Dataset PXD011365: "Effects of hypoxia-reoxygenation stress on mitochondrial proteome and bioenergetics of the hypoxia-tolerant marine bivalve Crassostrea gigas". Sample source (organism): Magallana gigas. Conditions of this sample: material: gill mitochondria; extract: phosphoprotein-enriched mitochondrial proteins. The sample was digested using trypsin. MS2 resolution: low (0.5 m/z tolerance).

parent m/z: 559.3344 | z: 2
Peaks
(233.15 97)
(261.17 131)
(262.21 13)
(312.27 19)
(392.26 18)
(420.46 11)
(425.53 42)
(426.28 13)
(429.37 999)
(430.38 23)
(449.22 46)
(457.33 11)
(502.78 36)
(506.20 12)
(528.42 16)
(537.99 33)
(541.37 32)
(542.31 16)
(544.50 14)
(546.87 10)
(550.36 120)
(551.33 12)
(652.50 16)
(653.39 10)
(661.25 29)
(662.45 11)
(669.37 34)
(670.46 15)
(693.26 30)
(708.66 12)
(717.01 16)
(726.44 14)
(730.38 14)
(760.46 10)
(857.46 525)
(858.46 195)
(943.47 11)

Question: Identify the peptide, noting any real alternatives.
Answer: IFPVVIGTSGK (confidence 99%)

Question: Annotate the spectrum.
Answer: 429.37 y9(2+), 857.46 y9, 858.46 y9 13C, 261.17 b2, 550.36 precursor-H2O(2+), 233.15 a2, 449.22 y5, 502.78 y10(2+), 669.37 b6, 661.25 y7, 670.46 b6 13C

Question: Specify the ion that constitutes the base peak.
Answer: At m/z 429.37 the ion is y9(2+), which denotes the last 9 residues (PVVIGTSGK), charge 2+.